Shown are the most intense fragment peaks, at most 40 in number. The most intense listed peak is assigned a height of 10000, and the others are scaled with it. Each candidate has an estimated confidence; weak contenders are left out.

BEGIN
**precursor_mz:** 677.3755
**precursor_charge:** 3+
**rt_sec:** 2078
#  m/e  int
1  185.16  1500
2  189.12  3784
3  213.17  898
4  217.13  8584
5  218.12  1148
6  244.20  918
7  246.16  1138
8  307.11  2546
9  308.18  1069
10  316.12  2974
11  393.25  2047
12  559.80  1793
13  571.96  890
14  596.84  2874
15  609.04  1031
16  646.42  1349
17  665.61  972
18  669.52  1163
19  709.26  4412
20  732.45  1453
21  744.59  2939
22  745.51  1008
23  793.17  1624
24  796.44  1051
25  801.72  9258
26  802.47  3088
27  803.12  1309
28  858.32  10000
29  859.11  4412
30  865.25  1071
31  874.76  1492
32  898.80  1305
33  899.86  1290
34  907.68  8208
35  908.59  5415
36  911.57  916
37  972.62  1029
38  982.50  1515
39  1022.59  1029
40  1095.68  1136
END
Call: SEVLNASIVKQEGNTLTVK
Confidence: confident, 99%
Other contenders: none in contention
Modifications: none; Calculated mass: 2029.1055 Da; Explained intensity: 58%; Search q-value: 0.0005; Protein match: S-layer domain protein (Ccel_3397, B8I1Q0); Location: 264-282; Protein's organism: Ruminiclostridium cellulolyticum; Neutral mass: 2029.105 Da; Order not fixed by the main ion series: S1-E2, K10-E12, G13-T17, V18-K19
Peak assignments:
ion	m/z
y2+	246.16
y7+	732.45
y10++	559.80
y11++	609.04
y12++	665.61
y13++	709.26
y14++	744.59
y15++	801.72
y16++	858.32
y17++	907.68
b2+	217.13
b3+	316.12
b8-H2O+	796.44
b13-H2O++	669.52
a2+	189.12

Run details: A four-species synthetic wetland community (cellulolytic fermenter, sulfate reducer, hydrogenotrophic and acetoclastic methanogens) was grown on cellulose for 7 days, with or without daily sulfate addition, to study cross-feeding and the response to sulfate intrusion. Sample conditions: organism: Ruminiclostridium cellulolyticum + Desulfovibrio vulgaris + Methanospirillum hungatei + Methanosaeta concilii; strain: H10 + Hildenborough + JF-1 + GP6; material: cells (quad-culture cell pellet); medium: modified VM medium with 10 g/L cellulose. The enzyme used for digestion was trypsin. Instrument: LTQ Orbitrap Elite; fragmentation: HCD. Fragments were measured at unit resolution, so match them within 0.5 m/z.